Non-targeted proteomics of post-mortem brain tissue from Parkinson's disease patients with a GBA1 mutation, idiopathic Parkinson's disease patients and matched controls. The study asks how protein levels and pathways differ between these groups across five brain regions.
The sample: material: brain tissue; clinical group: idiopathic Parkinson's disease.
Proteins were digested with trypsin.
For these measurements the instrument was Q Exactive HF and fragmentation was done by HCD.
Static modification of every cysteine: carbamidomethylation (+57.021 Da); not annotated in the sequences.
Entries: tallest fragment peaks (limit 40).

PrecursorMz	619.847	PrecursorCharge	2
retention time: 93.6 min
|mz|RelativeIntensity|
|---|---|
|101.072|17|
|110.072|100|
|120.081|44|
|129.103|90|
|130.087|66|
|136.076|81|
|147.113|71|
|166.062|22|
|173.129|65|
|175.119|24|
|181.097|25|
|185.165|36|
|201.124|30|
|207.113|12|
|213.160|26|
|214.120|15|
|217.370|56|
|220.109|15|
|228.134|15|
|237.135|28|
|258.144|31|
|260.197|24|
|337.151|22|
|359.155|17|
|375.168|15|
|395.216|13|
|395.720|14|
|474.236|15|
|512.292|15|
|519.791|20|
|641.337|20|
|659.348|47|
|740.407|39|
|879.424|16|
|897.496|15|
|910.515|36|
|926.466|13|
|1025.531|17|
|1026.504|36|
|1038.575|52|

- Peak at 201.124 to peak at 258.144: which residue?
  The separation is 57.020, consistent with glycine (G) at residue mass 57.021.

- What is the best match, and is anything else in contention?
  SLGAGIVEHLSR, secure, 99%

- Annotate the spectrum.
  110.072	Imm-H
173.129	a2
175.119	y1
201.124	b2
258.144	b3
512.292	y4
519.791	y10^2+
641.337	y5
740.407	y6
910.515	y8
1038.575	y10

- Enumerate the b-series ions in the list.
  b2 and b3.